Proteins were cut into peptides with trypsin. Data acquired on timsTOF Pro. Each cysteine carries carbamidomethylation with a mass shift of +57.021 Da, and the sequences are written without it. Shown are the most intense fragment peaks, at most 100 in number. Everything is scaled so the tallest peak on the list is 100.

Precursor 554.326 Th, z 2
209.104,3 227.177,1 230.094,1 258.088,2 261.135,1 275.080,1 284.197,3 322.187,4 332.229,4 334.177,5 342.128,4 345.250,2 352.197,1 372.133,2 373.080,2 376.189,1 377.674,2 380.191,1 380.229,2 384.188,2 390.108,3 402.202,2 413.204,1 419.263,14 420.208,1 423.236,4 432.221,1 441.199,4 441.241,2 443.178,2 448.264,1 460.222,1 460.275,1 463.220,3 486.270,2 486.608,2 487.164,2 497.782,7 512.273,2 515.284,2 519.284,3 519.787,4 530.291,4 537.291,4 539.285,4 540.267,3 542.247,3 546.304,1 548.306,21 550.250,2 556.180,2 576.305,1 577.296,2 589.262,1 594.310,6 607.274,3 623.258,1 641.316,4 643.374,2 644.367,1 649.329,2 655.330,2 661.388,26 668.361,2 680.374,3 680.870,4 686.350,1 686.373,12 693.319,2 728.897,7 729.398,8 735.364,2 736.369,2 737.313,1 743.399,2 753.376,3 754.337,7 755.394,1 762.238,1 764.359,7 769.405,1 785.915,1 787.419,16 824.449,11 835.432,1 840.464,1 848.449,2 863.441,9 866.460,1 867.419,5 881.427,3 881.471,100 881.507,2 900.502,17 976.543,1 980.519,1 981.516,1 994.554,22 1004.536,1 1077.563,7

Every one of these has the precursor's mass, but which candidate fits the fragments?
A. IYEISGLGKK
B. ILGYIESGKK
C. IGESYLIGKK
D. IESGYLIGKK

B: ILGYIESGKK. For the b and y ions, the match counts are 4 for A, 11 for B, 4 for C and 4 for D.

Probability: 0.99
Assignments:
mz,ion
227.18,b2
284.20,b3
322.19,y6-H2O^2+
332.23,y3
334.18,int LGY
402.20,int ESGK
419.26,y4
441.24,y8^2+
463.22,int GYIE
497.78,y9^2+
530.29,y5-H2O
548.31,y5
643.37,y6-H2O
644.37,y6-NH3
661.39,y6
824.45,y7
881.47,y8
976.54,y9-H2O
994.55,y9
Looks chimeric with: AHITPEDVVK/2 at m/z 554.81, with b2 209.10, y3 345.25, b4 423.24, y4 460.28, b6 649.33, y6 686.37, b7 764.36, y7 787.42, y8 900.50